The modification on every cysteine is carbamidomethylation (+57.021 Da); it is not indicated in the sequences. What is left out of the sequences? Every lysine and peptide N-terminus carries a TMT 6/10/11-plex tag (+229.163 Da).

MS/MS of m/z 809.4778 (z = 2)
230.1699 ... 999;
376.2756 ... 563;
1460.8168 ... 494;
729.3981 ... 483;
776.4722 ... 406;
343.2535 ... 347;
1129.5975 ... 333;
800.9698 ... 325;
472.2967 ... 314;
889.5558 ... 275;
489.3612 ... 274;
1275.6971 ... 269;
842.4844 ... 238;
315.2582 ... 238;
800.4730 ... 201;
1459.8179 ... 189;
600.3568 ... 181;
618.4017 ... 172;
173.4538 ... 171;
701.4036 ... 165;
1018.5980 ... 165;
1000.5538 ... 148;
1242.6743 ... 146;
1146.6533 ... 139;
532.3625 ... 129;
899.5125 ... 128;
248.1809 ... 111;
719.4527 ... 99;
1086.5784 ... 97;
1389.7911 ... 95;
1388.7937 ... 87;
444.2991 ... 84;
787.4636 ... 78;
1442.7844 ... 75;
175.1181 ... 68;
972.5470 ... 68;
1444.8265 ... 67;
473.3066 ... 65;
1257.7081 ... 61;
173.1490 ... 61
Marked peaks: 230.1699 tag ion | 315.2582 a1 | 343.2535 b1 | 376.2756 y1 | 444.2991 a2 | 472.2967 b2 | 489.3612 y2 | 600.3568 b3 | 618.4017 y3 | 701.4036 a4 | 719.4527 y4 | 729.3981 b4 | 776.4722 y5 | 800.4730 p-H2O 2+ | 800.9698 p-NH3 2+ | 842.4844 b5 | 889.5558 y6 | 899.5125 b6 | 1000.5538 b7 | 1018.5980 y7 | 1129.5975 b8 | 1146.6533 y8 | 1242.6743 b9 | 1275.6971 y9
Sequences that fit:
1. IEQELGTEIK: very high
Monoisotopic mass: 1616.9391 Da | Backbone bonds with an ion: 9 of 9 | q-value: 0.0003 | Residues the ladder does not order: none

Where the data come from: Sample origin: Arabidopsis thaliana. Sample conditions: material: seedling. Enzymatic digestion was performed using trypsin. Instrument: Q Exactive (fragmentation by HCD).